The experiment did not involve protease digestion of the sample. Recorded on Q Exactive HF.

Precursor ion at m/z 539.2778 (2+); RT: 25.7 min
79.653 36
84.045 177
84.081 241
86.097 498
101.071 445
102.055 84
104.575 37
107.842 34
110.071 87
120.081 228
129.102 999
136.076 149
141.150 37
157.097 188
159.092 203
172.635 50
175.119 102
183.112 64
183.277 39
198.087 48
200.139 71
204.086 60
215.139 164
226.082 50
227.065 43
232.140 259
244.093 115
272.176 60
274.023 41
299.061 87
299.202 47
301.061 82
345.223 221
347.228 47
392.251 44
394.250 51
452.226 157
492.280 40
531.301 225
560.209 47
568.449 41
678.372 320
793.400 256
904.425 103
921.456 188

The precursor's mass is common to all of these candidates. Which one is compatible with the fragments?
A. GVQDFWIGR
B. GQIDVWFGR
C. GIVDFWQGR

A: GVQDFWIGR. Matches (b and y ions) = 8 for A, 2 for B and 2 for C.

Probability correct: 99%
Peak identities:
* 84.045 = imm(Q-NH3)
* 86.097 = imm(L/I)
* 101.071 = imm(Q)
* 120.081 = imm(F)
* 129.102 = a2
* 157.097 = b2
* 159.092 = imm(W)
* 175.119 = y1
* 232.140 = y2
* 244.093 = internal-QD
* 345.223 = y3
* 452.226 = y7-H2O++
* 531.301 = y4
* 678.372 = y5
* 793.400 = y6
* 904.425 = y7-NH3
* 921.456 = y7